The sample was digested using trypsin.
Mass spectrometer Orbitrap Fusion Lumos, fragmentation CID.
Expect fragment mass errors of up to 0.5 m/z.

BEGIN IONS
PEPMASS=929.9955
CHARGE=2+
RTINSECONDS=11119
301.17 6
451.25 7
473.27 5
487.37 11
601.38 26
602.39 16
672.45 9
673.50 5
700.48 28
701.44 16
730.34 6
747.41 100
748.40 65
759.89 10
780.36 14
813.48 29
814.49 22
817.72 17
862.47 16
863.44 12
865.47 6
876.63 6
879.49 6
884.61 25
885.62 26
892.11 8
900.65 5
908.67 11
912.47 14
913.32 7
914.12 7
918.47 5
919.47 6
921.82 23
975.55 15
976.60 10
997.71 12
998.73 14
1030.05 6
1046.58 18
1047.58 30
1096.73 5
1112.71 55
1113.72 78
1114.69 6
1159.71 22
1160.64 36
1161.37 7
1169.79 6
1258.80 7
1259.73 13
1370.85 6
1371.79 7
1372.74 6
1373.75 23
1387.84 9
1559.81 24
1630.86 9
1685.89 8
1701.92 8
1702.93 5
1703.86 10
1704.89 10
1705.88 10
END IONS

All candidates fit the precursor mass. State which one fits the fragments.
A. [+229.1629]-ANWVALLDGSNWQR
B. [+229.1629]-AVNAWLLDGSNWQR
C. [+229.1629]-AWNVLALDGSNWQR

The answer is C. Match counts for b and y ions: 14 for A, 12 for B and 18 for C.

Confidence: secure, 99%
Ion assignments:
| m/z | ion |
|---|---|
| 747.41 | y6 |
| 862.47 | y7 |
| 975.55 | y8 |
| 1046.58 | y9 |
| 1159.71 | y10 |
| 1258.80 | y11 |
| 301.17 | b1 |
| 487.37 | b2 |
| 601.38 | b3 |
| 700.48 | b4 |
| 813.48 | b5 |
| 884.61 | b6 |
| 997.71 | b7 |
| 1112.71 | b8 |
| 1169.79 | b9 |
| 1370.85 | b11 |
| 730.34 | y6-NH3 |
| 672.45 | a4 |
| 701.44 | b4 isotope |
| 976.60 | y8 isotope |